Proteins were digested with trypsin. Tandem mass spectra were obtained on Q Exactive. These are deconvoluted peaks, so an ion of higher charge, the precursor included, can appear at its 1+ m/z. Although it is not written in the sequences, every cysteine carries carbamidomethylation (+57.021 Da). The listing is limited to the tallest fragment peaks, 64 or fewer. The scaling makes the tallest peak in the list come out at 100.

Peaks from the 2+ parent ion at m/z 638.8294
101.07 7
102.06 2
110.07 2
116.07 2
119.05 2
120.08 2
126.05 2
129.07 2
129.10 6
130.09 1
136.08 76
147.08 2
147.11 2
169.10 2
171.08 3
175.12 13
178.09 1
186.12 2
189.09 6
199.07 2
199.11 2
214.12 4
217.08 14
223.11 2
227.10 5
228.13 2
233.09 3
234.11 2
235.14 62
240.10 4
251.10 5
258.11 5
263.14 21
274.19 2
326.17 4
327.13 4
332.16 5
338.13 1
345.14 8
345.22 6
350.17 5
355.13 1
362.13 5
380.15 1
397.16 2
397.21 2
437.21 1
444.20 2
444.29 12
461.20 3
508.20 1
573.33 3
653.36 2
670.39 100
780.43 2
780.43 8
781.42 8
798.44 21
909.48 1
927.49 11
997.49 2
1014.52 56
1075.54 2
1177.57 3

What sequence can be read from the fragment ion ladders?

Neutral precursor mass: 1275.644 Da, from m/z 638.8294 at charge 2+.

y series, C-terminal residue first, counted from water plus a proton (19.018):
y1 175.12: +156.10 = R
y2 274.19: +99.07 = V
y3 345.22: +71.03 = A
y4 444.29: +99.07 = V
y5 573.33: +129.04 = E
y6 670.39: +97.06 = P
y7 798.44: +128.05 = Q
y8 927.49: +129.05 = E
y9 1014.52: +87.03 = S
y10 1177.57: +163.05 = Y
Step from the last y ion to MH+: 99.08 = V

b ladder (N-terminus first), start = proton (1.007):
b2 263.14: +262.13 = possibly V + Y
b3 350.17: +87.03 = S

Assigned peptide VYSEQPEVAVR, theoretical mass 1275.646 Da.

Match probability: 99%
Fragment annotation: 101.07 (Q immonium), 102.06 (E immonium), 136.08 (Y immonium), 175.12 (y1), 189.09 (int SE-CO), 199.07 (int SE-H2O), 199.11 (int PE-CO), 217.08 (int SE), 223.11 (int YS-CO), 227.10 (int PE), 233.09 (int YS-H2O), 235.14 (a2), 240.10 (int EQ-H2O), 251.10 (int YS), 258.11 (int EQ), 263.14 (b2), 274.19 (y2), 326.17 (int PEV), 327.13 (int SEQ-H2O), 332.16 (b3-H2O), 345.14 (int SEQ), 345.22 (y3), 350.17 (b3), 362.13 (int YSE-H2O), 380.15 (int YSE), 397.21 (int PEVA), 444.29 (y4), 461.20 (b4-H2O), 508.20 (int YSEQ), 573.33 (y5), 653.36 (y6-NH3), 670.39 (y6), 780.43 (y7-H2O), 781.42 (y7-NH3), 798.44 (y7), 909.48 (y8-H2O), 927.49 (y8), 997.49 (y9-NH3), 1014.52 (y9), 1177.57 (y10)